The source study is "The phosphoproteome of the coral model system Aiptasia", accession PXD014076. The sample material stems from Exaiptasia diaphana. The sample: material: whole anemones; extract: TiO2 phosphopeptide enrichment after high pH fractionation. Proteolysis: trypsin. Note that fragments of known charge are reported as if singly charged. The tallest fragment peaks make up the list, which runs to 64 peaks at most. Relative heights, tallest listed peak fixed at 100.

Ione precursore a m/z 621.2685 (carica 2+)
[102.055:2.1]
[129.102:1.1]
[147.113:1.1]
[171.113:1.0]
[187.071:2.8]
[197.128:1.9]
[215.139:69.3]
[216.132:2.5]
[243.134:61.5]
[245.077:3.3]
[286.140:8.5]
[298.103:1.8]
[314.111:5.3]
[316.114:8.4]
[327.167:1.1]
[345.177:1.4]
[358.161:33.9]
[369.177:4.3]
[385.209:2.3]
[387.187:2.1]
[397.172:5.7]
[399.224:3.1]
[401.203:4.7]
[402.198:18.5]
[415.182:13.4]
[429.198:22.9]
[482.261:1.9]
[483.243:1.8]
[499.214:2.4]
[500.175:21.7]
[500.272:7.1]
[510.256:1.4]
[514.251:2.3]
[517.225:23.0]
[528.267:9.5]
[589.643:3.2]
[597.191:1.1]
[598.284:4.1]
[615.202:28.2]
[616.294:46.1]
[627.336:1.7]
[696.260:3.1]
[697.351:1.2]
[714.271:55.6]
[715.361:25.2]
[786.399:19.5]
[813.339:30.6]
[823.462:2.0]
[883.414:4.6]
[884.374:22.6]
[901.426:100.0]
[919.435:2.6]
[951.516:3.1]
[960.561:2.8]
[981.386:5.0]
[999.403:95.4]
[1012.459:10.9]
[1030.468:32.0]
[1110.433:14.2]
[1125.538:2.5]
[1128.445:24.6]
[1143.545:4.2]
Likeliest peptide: IEDAVVDGES(ph)K 0.99
Monoisotopic mass: 1240.5224 Da | Error: +0.0 ppm | Source protein: Failed axon connections protein (A0A913XQ18) | Location: 42-52 | Neutral mass: 1240.522 Da | Order not shown by the fragments: G8-E9
Identified fragments: Imm-E 102.055; y1-H2O 129.102; y1 147.113; internal AV 171.113; internal DA 187.071; a2 215.139; y2-H3PO4 216.132; b2 243.134; internal ED 245.077; internal DAV 286.140; internal EDA-H2O 298.103; y2 314.111; internal EDA 316.114; y3-H3PO4 345.177; b3 358.161; internal DAVV 385.209; a4 401.203; y4-H3PO4 402.198; internal EDAV 415.182; b4 429.198; y4 500.175; a5 500.272; b5-H2O 510.256; y5-H3PO4 517.225; b5 528.267; y5-H2O 597.191; y5 615.202; y6-H3PO4 616.294; b6 627.336; y6-H2O 696.260; y6 714.271; y7-H3PO4 715.361; y8-H3PO4 786.399; y7 813.339; y8 884.374; y9-H3PO4 901.426; y9-H2O 981.386; y9 999.403; y10-H3PO4 1030.468; y10-H2O 1110.433; y10 1128.445